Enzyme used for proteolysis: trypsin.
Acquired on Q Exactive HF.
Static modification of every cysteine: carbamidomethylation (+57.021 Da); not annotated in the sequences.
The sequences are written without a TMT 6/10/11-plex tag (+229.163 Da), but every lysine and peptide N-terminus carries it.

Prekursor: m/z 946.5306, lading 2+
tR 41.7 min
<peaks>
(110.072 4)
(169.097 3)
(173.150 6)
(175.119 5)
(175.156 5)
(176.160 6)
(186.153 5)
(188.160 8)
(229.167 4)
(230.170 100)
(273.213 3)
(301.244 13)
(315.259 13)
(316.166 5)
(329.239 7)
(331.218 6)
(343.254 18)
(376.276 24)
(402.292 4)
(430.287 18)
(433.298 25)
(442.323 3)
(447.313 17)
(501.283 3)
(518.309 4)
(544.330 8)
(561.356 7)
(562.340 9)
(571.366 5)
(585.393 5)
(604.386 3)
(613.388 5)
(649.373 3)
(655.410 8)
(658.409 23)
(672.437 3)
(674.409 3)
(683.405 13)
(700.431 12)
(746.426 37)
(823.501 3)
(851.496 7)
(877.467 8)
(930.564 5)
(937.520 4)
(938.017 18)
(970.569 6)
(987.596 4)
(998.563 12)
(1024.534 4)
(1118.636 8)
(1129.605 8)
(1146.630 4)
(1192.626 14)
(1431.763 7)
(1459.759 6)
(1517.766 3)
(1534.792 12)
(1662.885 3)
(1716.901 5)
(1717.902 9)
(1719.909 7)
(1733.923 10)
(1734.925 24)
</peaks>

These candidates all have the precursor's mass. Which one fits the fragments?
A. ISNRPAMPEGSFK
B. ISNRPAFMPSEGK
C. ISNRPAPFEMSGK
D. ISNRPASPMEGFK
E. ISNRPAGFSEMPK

Candidate B: ISNRPAFMPSEGK. Matched b and y ions by option: 7 for A, 14 for B, 9 for C, 8 for D and 7 for E.

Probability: 99%
Fragment matches: 376.276 (y1), 433.298 (y2), 562.340 (y3), 649.373 (y4), 746.426 (y5), 877.467 (y6), 1024.534 (y7), 1192.626 (y9), 343.254 (b1), 430.287 (b2), 544.330 (b3), 700.431 (b4), 1146.630 (b8), 1459.759 (b11), 683.405 (b4-NH3), 851.496 (b6-NH3), 998.563 (b7-NH3), 1129.605 (b8-NH3), 315.259 (a1), 402.292 (a2), 672.437 (a4), 1118.636 (a8), 1431.763 (a11), 937.520 (p-H2O 2+), 938.017 (p-NH3 2+), 169.097 (internal PA), 316.166 (internal PAF), 230.170 (whole tag)